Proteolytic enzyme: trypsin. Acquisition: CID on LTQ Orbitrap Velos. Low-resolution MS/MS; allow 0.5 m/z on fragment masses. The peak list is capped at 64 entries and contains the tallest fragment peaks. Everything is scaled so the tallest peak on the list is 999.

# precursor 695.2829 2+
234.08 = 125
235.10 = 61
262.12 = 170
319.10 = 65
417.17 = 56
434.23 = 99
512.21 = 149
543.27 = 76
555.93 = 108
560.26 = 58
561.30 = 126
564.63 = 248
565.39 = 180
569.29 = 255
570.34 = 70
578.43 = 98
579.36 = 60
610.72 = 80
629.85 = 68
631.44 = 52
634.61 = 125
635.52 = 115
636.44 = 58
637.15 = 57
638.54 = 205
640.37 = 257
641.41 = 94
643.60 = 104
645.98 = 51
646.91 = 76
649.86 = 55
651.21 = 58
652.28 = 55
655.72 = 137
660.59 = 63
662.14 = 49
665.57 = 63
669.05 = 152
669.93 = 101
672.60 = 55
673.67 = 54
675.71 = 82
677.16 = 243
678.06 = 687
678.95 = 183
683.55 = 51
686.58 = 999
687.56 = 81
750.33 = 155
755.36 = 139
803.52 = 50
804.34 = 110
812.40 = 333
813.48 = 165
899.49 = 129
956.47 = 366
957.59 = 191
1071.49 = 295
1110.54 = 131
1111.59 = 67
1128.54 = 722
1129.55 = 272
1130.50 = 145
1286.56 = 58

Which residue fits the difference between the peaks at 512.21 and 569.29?
They sit 57.08 apart, and that matches glycine (G) (residue mass 57.02).

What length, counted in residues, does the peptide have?
The peptide has 14 residues.

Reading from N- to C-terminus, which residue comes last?
Arginine (R)

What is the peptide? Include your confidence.
NFGDGSGDAGSYSR (90%)

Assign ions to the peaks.
234.08 [a2]; 262.12 [y2 or b2]; 319.10 [b3]; 417.17 [b4-NH3]; 434.23 [b4]; 512.21 [y4]; 555.93 [y12-H2O²⁺]; 560.26 [b6-H2O]; 561.30 [b6-NH3]; 569.29 [y5]; 570.34 [y5 13C]; 638.54 [y13²⁺]; 640.37 [y6]; 641.41 [y6 13C]; 686.58 [parent-H2O²⁺]; 750.33 [b8]; 755.36 [y7]; 804.34 [b9-NH3]; 812.40 [y8]; 813.48 [y8 13C]; 899.49 [y9]; 956.47 [y10]; 957.59 [y10 13C]; 1071.49 [y11]; 1110.54 [y12-H2O or b12-H2O]; 1128.54 [y12]; 1129.55 [y12 13C]

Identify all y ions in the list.
y4, y5, y6, y7, y8, y9, y10, y11, y12 and y13.

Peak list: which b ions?
b3, b4 and b8.

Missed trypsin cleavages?
Count: 0.

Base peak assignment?
At m/z 686.58 the ion is parent-H2O²⁺, which denotes the whole peptide after loss of water.